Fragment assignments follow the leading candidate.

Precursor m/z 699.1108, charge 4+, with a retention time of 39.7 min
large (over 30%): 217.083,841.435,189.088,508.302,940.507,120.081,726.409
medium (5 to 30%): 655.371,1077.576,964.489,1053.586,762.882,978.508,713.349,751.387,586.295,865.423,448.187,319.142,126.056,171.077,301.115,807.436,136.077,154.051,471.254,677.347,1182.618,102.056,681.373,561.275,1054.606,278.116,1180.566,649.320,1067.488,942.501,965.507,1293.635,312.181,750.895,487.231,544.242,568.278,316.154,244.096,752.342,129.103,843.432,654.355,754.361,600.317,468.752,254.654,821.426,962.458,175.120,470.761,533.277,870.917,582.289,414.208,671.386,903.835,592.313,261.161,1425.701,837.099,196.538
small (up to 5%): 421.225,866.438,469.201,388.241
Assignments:
217.083,b2
841.435,y7
189.088,a2
508.302,y4
940.507,y8
120.081,immonium F
726.409,y6
655.371,y5
1053.586,y9
448.187,internal FGNE
319.142,internal FGN
301.115,internal GNE
807.436,y14++
677.347,y12++
1182.618,y10
102.056,immonium E
1180.566,b12
1067.488,b11
1293.635,b13
312.181,y2
750.895,y13++
316.154,b3
244.096,internal NE
254.654,y4++
175.120,y1
470.761,y8++
870.917,b17++
261.161,internal IF
421.225,y7++
Sequence: SEVGDTGHINGIIFGNELVDAFPVHR (99%)
Share of listed intensity explained: 62%
Backbone bonds with an ion: 15 of 25
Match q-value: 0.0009
Neutral mass: 2792.414 Da

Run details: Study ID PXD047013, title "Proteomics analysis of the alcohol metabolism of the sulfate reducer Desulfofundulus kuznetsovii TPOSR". The sample is from Desulfofundulus sp. TPOSR. Recorded for this sample: strain: TPOSR (DSM 110707); genome: GCF_011393055.1; material: cells; treatment: methanol (20 mM) as electron donor; time: mid-exponential phase. The protein sample was treated with trypsin for digestion. MS/MS on Orbitrap Exploris 480, fragmentation by HCD.